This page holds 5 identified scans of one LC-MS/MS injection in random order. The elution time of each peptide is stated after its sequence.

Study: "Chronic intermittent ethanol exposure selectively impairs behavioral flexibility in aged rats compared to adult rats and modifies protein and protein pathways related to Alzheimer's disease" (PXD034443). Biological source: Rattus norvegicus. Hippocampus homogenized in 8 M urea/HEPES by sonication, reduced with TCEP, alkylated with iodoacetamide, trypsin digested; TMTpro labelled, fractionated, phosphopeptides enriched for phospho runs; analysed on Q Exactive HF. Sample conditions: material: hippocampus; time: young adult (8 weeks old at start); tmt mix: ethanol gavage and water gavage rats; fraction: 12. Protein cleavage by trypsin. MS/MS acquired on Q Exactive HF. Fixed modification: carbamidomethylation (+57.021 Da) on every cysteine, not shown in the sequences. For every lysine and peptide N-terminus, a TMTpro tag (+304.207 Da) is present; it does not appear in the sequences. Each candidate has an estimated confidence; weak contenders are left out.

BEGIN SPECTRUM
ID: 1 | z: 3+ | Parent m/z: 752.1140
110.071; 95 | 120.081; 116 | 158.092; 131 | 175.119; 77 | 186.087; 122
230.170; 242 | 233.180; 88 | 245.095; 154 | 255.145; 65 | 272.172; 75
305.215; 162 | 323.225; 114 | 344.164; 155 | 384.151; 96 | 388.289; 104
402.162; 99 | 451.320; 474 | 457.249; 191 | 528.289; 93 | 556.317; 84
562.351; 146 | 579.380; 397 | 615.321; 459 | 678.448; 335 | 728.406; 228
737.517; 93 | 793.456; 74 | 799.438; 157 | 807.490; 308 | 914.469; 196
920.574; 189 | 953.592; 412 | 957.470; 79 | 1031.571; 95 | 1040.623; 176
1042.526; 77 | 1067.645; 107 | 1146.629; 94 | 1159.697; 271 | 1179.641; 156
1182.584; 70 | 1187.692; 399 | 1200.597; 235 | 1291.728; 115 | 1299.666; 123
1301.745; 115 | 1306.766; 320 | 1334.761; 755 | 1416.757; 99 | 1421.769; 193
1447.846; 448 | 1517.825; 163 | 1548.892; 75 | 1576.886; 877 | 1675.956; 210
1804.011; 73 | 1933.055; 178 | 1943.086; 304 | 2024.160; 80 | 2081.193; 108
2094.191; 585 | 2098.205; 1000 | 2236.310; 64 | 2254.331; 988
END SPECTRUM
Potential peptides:
#1 KTDSFFLEVQK, probability 99%
Peak annotations:
Imm-F: 120.081
intact tag: 305.215
y1: 451.320
y2-NH3: 562.351
y2: 579.380
y3: 678.448
b1: 737.517
y4: 807.490
y5: 920.574
b3: 953.592
b4: 1040.623
y6: 1067.645
a5: 1159.697
b5: 1187.692
y8: 1301.745
a6: 1306.766
b6: 1334.761
b7: 1447.846
y10: 1517.825
a8: 1548.892
b8: 1576.886
b9: 1675.956
b10: 1804.011
p: 2254.331
Recorded at 73.4 min

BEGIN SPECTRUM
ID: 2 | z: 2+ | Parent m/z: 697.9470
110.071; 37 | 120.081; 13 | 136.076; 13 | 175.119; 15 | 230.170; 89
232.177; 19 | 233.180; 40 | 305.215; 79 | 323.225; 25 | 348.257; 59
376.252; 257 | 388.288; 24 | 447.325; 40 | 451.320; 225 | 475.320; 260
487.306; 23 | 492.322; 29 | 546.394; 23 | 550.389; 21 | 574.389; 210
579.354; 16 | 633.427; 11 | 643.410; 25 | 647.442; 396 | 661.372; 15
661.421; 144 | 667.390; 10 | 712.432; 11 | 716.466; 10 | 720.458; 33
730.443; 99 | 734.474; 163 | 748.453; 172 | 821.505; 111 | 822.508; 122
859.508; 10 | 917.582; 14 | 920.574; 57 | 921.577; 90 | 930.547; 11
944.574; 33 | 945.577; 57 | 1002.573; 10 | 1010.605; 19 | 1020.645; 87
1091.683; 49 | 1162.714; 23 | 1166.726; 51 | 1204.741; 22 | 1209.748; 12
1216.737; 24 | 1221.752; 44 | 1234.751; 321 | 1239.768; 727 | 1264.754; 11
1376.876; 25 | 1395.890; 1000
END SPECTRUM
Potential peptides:
#1 AVVSSPVK, probability 99%
Peak annotations:
intact tag: 305.215
a1: 348.257
b1: 376.252
a2: 447.325
y1: 451.320
b2: 475.320
a3: 546.394
y2: 550.389
b3: 574.389
a4: 633.427
b4-H2O: 643.410
y3: 647.442
b4: 661.421
y4-H2O: 716.466
a5: 720.458
b5-H2O: 730.443
y4: 734.474
b5: 748.453
y5: 821.505
y6: 920.574
b7: 944.574
Recorded at 52.5 min

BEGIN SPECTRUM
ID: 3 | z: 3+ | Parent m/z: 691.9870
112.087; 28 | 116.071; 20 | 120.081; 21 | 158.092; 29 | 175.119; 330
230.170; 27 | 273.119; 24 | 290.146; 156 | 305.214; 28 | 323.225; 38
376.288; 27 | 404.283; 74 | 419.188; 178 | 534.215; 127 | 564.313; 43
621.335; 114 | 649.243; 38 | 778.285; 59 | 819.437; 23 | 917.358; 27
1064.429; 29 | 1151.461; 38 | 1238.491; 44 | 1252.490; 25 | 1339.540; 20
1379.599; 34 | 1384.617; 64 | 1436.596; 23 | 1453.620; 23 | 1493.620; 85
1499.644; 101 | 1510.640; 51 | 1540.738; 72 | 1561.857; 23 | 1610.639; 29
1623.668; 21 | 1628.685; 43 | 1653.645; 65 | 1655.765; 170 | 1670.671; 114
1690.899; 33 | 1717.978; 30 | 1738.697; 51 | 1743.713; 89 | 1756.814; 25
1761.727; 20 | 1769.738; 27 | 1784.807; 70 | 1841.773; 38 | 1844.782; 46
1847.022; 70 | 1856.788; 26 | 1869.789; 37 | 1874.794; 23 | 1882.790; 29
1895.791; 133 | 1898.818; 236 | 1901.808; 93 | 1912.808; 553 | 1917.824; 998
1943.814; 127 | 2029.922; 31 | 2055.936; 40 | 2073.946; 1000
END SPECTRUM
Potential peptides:
#1 VCGPTSSFREDDEDR, probability 99%
Peak annotations:
Imm-R-NH3: 112.087
Imm-F: 120.081
y1-NH3: 158.092
y1: 175.119
y2-NH3: 273.119
y2: 290.146
intact tag: 305.214
a1: 376.288
b1: 404.283
y3: 419.188
y4: 534.215
b2: 564.313
b3: 621.335
y5: 649.243
y6: 778.285
b5: 819.437
y7-NH3: 917.358
y8-NH3: 1064.429
y9-NH3: 1151.461
y10-NH3: 1238.491
y11-NH3: 1339.540
y12-NH3: 1436.596
y12: 1453.620
y13-NH3: 1493.620
y13: 1510.640
b11: 1540.738
y14-NH3: 1653.645
b12: 1655.765
y14: 1670.671
a13: 1756.814
b13: 1784.807
p: 2073.946
Recorded at 39.2 min

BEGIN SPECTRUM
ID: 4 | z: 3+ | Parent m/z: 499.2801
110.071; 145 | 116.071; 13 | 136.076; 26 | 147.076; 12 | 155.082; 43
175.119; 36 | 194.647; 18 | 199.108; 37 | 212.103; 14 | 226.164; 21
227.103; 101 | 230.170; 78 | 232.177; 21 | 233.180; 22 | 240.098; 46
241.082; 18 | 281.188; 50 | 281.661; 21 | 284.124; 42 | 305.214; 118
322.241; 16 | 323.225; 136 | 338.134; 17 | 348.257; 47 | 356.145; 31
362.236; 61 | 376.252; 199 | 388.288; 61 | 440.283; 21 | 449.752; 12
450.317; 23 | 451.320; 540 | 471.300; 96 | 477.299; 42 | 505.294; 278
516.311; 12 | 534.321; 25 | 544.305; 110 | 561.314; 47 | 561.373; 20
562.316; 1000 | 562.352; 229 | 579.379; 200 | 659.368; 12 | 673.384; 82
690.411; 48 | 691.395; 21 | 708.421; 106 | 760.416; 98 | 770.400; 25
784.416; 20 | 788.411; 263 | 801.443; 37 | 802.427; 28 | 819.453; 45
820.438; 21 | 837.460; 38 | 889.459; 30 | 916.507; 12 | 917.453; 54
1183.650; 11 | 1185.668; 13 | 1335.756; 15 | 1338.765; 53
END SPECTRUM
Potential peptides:
#1 AEGPEEQK, probability 99%
Peak annotations:
int GP: 155.082
int PE-CO: 199.108
y1 2+: 226.164
int PE: 227.103
int EGP: 284.124
intact tag: 305.214
int PEE-H2O: 338.134
a1: 348.257
int PEE: 356.145
b1: 376.252
y1: 451.320
a2: 477.299
b2: 505.294
a3: 534.321
b3-H2O: 544.305
b3: 562.316
y2-NH3: 562.352
y2: 579.379
b4: 659.368
y3-H2O: 690.411
y3-NH3: 691.395
y3: 708.421
a5: 760.416
b5-H2O: 770.400
b5: 788.411
y4-H2O: 819.453
y4-NH3: 820.438
y4: 837.460
a6: 889.459
y5-H2O: 916.507
b6: 917.453
Recorded at 33.8 min

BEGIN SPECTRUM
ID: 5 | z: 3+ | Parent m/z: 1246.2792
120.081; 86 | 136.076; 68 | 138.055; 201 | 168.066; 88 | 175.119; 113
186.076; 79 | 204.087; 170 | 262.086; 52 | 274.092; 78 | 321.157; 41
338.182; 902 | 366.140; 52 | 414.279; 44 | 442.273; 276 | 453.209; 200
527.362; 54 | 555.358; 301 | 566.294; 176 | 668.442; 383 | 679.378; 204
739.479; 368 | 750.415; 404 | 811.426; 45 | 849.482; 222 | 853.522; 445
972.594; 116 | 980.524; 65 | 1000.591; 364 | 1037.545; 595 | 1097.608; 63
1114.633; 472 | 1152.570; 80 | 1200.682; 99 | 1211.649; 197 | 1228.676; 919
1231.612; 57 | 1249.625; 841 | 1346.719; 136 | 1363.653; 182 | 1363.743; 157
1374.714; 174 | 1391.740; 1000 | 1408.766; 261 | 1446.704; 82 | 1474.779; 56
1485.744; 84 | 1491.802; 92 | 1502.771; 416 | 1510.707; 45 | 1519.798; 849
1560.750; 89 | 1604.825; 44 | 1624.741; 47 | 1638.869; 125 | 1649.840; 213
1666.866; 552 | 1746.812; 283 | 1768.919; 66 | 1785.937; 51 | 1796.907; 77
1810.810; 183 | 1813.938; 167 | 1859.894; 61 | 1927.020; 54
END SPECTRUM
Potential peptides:
#1 HILANFNNYQFFIGENM(+15.99)NPDGMVALLDYR, probability 99%
Peak annotations:
Imm-F: 120.081
Imm-Y: 136.076
y1: 175.119
int NM(+15.99): 262.086
y2-NH3: 321.157
y2: 338.182
a1: 414.279
b1: 442.273
y3: 453.209
a2: 527.362
b2: 555.358
y4: 566.294
b3: 668.442
y5: 679.378
b4: 739.479
y6: 750.415
y7: 849.482
b5: 853.522
a6: 972.594
y8: 980.524
b6: 1000.591
y9: 1037.545
b7-NH3: 1097.608
b7: 1114.633
y10: 1152.570
a8: 1200.682
b8-NH3: 1211.649
b8: 1228.676
y11-H2O: 1231.612
y11: 1249.625
a9: 1363.743
b9-NH3: 1374.714
b9: 1391.740
y13-CH4SO: 1446.704
a10: 1491.802
b10-NH3: 1502.771
y13: 1510.707
b10: 1519.798
y14-CH4SO: 1560.750
y14: 1624.741
a11: 1638.869
b11-NH3: 1649.840
b11: 1666.866
y16-CH4SO: 1746.812
a12: 1785.937
b12-NH3: 1796.907
y16: 1810.810
b12: 1813.938
y17-CH4SO: 1859.894
b13: 1927.020
Recorded at 98.7 min